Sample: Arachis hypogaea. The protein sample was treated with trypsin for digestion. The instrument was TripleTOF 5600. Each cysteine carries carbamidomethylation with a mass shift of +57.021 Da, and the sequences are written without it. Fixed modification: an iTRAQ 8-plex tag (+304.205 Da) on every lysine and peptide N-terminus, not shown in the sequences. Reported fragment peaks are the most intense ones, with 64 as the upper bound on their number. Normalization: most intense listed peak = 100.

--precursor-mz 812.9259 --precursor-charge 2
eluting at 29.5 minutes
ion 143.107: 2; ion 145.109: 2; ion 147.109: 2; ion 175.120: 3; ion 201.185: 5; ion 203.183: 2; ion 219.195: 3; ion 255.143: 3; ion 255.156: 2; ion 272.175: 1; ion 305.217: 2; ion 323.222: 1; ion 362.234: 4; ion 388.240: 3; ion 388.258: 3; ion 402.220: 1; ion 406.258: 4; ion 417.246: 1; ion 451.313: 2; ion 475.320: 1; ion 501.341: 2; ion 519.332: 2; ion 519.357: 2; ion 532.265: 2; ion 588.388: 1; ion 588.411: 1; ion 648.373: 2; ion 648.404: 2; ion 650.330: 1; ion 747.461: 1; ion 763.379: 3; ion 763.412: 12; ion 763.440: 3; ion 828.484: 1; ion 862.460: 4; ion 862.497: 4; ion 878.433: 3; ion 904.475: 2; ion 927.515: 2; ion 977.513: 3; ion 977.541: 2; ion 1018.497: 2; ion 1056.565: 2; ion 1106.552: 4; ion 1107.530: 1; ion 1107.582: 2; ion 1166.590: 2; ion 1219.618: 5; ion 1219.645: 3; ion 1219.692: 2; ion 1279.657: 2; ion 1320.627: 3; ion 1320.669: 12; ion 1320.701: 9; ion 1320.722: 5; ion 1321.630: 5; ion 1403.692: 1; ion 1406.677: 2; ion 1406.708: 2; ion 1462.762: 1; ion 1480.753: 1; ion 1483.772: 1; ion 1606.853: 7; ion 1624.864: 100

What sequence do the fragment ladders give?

Precursor (2+) at m/z 812.9259: neutral mass 1623.837 Da.

y-ion ladder, read starting at the C-terminus, from H2O plus a proton (19.018):
y1 175.120: +156.102 = R
y2 272.175: +97.055 = P
y ion 650.330: +378.155 = an open gap
y ion 763.412: +113.082 = L/I
y ion 878.433: +115.021 = D
y ion 977.513: +99.080 = V
y ion 1106.552: +129.039 = E
y ion 1219.645: +113.093 = L/I
From: last y ion; to: whole peptide (MH+); difference: 405.20 = T with the terminal +304.21

b ladder (N-terminus first), start = proton (1.007):
b1 406.258: +405.251 = T with the terminal +304.21
b2 519.357: +113.099 = L/I
b3 648.404: +129.047 = E
b4 747.461: +99.057 = V
b5 862.497: +115.036 = D

Combined: TLEVDL[378.155]PR. These steps give only the mass of each gap. Any L could be I.

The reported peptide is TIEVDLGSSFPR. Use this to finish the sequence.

378.155: GSSF, 378.154 by calculation
Total: 1623.877 Da calculated, 1623.837 Da from the precursor.

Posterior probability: 0.99
Annotation:
763.412,y7
406.258,b1
1106.552,y10
862.497,b5
1219.645,y11
255.143,y2-NH3
878.433,y8
977.513,y9
175.120,y1
648.404,b3
305.217,whole tag
519.357,b2
501.341,b2-H2O
650.330,y6
272.175,y2
402.220,y3-NH3
747.461,b4